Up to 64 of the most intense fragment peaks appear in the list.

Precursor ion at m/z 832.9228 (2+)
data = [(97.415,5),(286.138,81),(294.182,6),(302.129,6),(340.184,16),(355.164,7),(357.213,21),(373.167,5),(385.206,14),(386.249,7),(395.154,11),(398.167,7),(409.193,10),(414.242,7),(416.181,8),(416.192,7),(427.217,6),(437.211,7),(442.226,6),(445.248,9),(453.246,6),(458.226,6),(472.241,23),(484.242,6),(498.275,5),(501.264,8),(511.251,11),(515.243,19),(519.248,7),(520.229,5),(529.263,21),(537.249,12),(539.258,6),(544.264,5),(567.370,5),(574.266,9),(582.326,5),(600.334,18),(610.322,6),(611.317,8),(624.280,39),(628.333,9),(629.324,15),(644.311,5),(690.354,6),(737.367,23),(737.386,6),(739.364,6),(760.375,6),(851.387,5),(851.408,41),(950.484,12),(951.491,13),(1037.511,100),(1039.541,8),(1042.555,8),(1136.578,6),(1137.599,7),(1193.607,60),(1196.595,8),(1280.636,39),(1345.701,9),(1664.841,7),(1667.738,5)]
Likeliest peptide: GIDVSGVSVNLSQMMK [0.99]
Precursor mass error: +2.2 ppm; Matched intensity: 67%; Cleavages seen: 11 of 15; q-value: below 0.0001; From protein: Dihydrolipoyl dehydrogenase, mitochondrial (dld1, O00087); Protein's organism: Schizosaccharomyces pombe; Residues whose order the peaks leave open: G1-D3, M14-K16
Labelled peaks:
  409.19 y3
  537.25 y4
  624.28 y5
  737.37 y6
  851.41 y7
  950.48 y8
  1037.51 y9
  1136.58 y10
  1193.61 y11
  1280.64 y12
  690.35 y13²⁺
  286.14 b3
  385.21 b4
  472.24 b5
  529.26 b6
  628.33 b7
  520.23 y4-NH3
  739.36 y14-NH3²⁺
  511.25 b6-H2O
  610.32 b7-H2O
  357.21 a4
  501.26 a6
  600.33 a7
  1664.84 precursor
  951.49 y8+i

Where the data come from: Biological source: Schizosaccharomyces pombe 927. Sample details: material: mitochondria; extract: anti-cMyc immunoprecipitate. The proteins had been digested by trypsin. For these measurements the instrument was timsTOF Pro.